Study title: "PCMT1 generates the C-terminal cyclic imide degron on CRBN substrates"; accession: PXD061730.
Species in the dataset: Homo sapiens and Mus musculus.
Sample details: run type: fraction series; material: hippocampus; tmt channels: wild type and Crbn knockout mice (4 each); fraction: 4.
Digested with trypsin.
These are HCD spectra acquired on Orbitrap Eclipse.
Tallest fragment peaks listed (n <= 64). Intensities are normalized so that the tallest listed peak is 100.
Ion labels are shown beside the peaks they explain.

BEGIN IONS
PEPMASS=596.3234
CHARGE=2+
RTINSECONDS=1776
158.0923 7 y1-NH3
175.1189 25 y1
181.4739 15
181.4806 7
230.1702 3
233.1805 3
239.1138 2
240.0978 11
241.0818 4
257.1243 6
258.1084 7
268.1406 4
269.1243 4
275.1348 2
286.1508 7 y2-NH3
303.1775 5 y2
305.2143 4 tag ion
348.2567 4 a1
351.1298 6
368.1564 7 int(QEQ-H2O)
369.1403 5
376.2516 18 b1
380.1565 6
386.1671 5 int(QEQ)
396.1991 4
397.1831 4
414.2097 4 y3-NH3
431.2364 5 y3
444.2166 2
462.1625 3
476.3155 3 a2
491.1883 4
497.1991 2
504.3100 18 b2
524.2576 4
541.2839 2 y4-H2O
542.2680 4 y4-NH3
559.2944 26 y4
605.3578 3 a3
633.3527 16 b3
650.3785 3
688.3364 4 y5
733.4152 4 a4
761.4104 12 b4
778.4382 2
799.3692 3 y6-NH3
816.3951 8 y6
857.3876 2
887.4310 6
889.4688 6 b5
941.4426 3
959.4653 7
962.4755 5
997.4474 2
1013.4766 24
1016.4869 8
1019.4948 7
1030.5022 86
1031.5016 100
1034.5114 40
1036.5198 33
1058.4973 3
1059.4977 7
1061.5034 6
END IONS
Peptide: (tmtpro)-AQEQQQR (99%)
Modified residues: a TMTpro tag on the N-terminus; Chemical formula: C42[13C]7H83N15[15N]2O17; Precursor error: -0.5 ppm; Share of listed intensity explained: 31%; Precursor neutral mass: 1190.632 Da